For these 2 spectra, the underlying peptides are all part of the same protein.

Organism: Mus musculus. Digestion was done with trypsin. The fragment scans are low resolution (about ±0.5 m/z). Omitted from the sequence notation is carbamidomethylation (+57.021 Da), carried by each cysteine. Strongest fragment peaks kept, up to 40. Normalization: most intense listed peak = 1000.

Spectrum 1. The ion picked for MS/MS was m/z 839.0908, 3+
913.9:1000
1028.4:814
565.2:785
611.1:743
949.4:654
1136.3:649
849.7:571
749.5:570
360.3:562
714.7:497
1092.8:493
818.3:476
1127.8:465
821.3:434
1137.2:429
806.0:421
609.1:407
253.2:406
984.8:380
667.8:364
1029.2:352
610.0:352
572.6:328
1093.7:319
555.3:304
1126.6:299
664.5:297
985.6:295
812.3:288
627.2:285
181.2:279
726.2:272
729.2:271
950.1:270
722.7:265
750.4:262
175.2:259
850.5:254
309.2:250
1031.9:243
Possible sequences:
* M(+15.99)PSESAAQSLAVALPSQTRVDANR [near certain]
Peaks accounted for:
- 913.9: y17^2+
- 1028.4: y20^2+
- 949.4: y18^2+
- 1136.3: y22^2+
- 849.7: y16^2+
- 749.5: y14^2+
- 360.3: y3
- 1092.8: y21^2+
- 818.3: b8
- 806.0: y15^2+
- 984.8: y19^2+
- 1126.6: y10-17
- 664.5: y12^2+
- 627.2: y18-18^3+
- 726.2: b15-18^2+
- 175.2: y1

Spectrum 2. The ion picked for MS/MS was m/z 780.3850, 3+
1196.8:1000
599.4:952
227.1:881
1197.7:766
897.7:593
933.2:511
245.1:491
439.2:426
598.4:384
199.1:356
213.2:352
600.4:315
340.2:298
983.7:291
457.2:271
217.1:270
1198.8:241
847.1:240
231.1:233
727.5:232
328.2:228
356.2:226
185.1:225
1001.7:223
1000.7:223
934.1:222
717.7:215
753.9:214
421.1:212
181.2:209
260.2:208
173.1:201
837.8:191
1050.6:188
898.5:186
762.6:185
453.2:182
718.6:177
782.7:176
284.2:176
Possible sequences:
* EDETATEETHPVSWKPEIIK [near certain]
Peaks accounted for:
- 1196.8: y10
- 599.4: y5
- 227.1: b2-18
- 1197.7: y10 13C
- 897.7: y15^2+
- 933.2: y16^2+
- 245.1: b2
- 600.4: y5 13C
- 983.7: y17^2+
- 457.2: b4-18
- 217.1: a2
- 847.1: y14^2+
- 727.5: y6
- 356.2: b3-18
- 1000.7: y8
- 260.2: y2
- 453.2: b8^2+
- 782.7: y13^2+

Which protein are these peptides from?
Pleiotropic regulator 1 (Plrg1, Q922V4).

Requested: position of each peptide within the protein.
MPSESAAQSLAVALPSQTRVDANR (117-140), EDETATEETHPVSWKPEIIK (490-509).

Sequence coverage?
Residues covered: 44; residues in the protein: 513; coverage: 9%.